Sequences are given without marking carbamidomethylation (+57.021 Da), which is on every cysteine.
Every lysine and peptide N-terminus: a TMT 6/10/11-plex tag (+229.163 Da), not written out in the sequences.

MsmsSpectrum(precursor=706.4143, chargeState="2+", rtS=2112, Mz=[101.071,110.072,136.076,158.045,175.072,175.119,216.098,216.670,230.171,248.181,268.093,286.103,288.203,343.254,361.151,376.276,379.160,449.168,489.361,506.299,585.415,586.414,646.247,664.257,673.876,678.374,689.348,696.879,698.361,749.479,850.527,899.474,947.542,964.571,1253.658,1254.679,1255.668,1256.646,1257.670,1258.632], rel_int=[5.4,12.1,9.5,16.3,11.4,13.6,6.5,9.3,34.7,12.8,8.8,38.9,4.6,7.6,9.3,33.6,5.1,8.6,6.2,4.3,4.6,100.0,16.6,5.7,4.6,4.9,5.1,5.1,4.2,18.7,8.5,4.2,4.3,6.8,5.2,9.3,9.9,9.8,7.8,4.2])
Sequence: IGLSSFDSK [tentative, 55%]
Marked peaks:
mz,ion
230.171,whole tag
343.254,b1
376.276,y1
899.474,y6

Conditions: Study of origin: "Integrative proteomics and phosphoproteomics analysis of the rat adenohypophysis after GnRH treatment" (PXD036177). The sample derives from Rattus norvegicus. The sample: material: adenohypophysis; multiplexed conditions: negative control and GnRH (gonadorelin) treated. Enzyme used for proteolysis: trypsin. Fragmentation: HCD; instrument: Q Exactive HF.